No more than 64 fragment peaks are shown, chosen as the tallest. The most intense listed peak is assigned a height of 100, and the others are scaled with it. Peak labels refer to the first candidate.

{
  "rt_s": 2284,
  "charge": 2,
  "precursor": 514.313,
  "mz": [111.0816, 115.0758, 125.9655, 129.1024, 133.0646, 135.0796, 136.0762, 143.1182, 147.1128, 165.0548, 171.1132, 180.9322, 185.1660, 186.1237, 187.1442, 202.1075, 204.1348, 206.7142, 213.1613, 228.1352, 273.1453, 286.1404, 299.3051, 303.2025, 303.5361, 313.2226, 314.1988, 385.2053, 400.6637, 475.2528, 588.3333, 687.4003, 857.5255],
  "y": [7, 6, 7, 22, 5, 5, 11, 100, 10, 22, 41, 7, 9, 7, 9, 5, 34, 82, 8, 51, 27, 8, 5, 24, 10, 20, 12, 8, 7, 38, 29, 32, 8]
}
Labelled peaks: 147.1128 (y1 +K), 204.1348 (y2 +G), 303.2025 (y3 +V), 475.2528 (y5 +GD), 588.3333 (y6 +I), 687.4003 (y7 +V), 857.5255 (y9 +GL), 171.1132 (b2 +GL), 228.1352 (b3 +G), 129.1024 (y1-H2O), 186.1237 (y2-H2O), 143.1182 (a2), 185.1660 (internal-LV-CO), 213.1613 (internal-LV), 286.1404 (internal-IGD)
Candidate sequences: {"GLGLVIGDVGK": "high"}
Chemical formula: C46H82N12O14
Calculated mass: 1026.6073 Da
Intensity explained: 62%
Backbone bonds with an ion: 8 of 10
Source protein: Small ribosomal subunit protein uS5 (rps5, Q8U017)
Residues: 162-172
Order not shown by the fragments: G1-L2, G7-D8

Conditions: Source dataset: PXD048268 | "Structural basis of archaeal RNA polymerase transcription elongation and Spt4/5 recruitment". Derived from Pyrococcus furiosus. The sample: strain: HisOnly; material: His-tag affinity eluate from cell lysate; genotype: plasmid expressing 6xHis-tag only; treatment: pulldown bait: His-tag only (control); time: 12 hours growth; medium: half-strength SME with yeast extract, peptone, pyruvate; setting: 95 °C, anaerobic. Digestion: trypsin. MS/MS acquired on Q Exactive HF.